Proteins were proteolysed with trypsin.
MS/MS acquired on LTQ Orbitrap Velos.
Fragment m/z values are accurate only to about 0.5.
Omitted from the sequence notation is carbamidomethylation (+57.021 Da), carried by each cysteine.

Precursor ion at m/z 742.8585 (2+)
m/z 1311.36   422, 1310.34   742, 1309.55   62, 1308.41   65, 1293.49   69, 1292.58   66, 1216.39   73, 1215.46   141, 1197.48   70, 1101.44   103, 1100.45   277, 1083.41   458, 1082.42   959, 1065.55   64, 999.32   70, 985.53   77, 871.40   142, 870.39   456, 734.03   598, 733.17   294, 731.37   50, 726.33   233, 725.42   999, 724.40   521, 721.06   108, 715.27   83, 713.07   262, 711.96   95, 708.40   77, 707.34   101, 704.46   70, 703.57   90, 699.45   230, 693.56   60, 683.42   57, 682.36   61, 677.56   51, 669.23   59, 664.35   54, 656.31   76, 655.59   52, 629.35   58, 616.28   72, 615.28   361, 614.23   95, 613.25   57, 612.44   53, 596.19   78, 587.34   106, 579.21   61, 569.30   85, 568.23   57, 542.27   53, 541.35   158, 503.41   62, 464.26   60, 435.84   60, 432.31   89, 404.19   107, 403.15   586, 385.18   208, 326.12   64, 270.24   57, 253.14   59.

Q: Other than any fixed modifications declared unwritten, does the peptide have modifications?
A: None.

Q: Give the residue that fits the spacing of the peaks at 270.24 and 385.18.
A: A difference of 114.94 is observed; it matches aspartate (D), residue mass 115.03.

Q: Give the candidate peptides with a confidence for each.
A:
1) LRDTEHSQDLDR 99%

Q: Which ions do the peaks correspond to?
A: [(403.15, "y3"), (733.17, "y6"), (870.39, "y7"), (435.84, "y7²⁺"), (999.32, "y8"), (1100.45, "y9"), (1215.46, "y10"), (270.24, "b2"), (385.18, "b3"), (615.28, "b5"), (1082.42, "b9"), (715.27, "y6-H2O"), (1197.48, "y10-H2O"), (253.14, "b2-NH3"), (1065.55, "b9-NH3"), (1292.58, "b11-H2O"), (1293.49, "b11-NH3"), (587.34, "a5"), (734.03, "prec-H2O²⁺"), (404.19, "y3 13C"), (616.28, "b5 13C"), (871.40, "y7 13C"), (1083.41, "b9 13C"), (1101.44, "y9 13C"), (1216.39, "y10 13C")]